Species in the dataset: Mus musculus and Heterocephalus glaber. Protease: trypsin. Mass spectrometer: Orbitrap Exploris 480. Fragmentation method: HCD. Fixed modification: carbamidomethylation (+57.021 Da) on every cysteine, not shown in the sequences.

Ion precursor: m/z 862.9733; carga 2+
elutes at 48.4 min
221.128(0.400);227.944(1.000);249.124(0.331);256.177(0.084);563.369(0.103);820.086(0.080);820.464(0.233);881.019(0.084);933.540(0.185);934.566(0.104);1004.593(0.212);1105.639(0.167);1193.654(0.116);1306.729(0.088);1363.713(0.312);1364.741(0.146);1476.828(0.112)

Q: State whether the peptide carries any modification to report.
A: None to report.

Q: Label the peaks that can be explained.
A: 221.128 -> a2 | 249.124 -> b2 | 563.369 -> y4 | 820.464 -> y6 | 933.540 -> y7 | 1004.593 -> y8 | 1105.639 -> y9 | 1306.729 -> y11 | 1363.713 -> y12 | 1476.828 -> y13

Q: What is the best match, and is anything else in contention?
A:
* TFIGNSTAIQELFKR: 99%

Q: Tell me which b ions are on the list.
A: b2.

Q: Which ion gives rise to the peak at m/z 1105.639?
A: It is y9 at m/z 1105.639: the last 9 residues (TAIQELFKR), charge 1+.

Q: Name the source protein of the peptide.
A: Tubulin beta-3 chain (Tubb3, Q9ERD7, Mus musculus), residues 366 to 380; it is shared, with other genes numbering 11.